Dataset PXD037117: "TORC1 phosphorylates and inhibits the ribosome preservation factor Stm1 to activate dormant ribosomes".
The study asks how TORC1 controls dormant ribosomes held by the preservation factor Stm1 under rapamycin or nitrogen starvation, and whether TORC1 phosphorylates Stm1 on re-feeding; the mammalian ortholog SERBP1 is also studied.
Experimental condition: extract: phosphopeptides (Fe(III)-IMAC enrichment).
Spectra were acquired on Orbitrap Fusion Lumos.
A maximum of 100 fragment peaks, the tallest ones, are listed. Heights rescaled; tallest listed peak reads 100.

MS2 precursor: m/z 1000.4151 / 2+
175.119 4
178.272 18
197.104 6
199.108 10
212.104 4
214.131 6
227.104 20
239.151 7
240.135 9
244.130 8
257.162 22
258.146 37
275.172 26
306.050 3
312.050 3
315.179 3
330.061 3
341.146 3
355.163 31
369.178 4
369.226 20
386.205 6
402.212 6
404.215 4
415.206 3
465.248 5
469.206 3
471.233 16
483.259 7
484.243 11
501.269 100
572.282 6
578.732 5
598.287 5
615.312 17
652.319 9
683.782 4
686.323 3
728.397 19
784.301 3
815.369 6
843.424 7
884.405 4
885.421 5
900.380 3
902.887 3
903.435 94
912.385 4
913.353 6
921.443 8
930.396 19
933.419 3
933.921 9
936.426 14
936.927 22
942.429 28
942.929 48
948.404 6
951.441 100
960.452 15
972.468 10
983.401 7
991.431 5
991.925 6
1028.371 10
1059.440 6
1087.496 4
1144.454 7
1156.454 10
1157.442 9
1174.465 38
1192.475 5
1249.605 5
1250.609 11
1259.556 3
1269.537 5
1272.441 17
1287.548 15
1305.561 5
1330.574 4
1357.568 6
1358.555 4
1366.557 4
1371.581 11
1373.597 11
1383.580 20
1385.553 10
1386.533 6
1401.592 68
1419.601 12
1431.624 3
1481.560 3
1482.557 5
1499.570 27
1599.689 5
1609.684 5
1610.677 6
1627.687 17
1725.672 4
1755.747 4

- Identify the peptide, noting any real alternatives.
  GRTSS(+79.97)TNEDEDLNPEQK (prob. 90%)

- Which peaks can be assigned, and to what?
  275.17	y2
404.22	y3
501.27	y4
615.31	y5
728.40	y6
843.42	y7
972.47	y8
1087.50	y9
1330.57	y11
1431.62	y12
214.13	b2
315.18	b3
402.21	b4
784.30	b7
913.35	b8
1028.37	b9
1272.44	b11
1499.57	b13
1725.67	b15
257.16	y2-18
258.15	y2-17
386.21	y3-18
483.26	y4-18
484.24	y4-17
598.29	y5-17
197.10	b2-17
471.23	b5-98
572.28	b6-98
686.32	b7-98
815.37	b8-98
930.40	b9-98
1059.44	b10-98
1174.47	b11-98
1287.55	b12-98
1401.59	b13-98
1481.56	b13-18
1482.56	b13-17
1627.69	b15-98
1755.75	b16-98
199.11	int PE-28
212.10	int NP
227.10	int PE
341.15	int NPE
355.16	int PEQ
469.21	int NPEQ

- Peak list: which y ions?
  y2, y3, y4, y5, y6, y7, y8, y9, y11 and y12.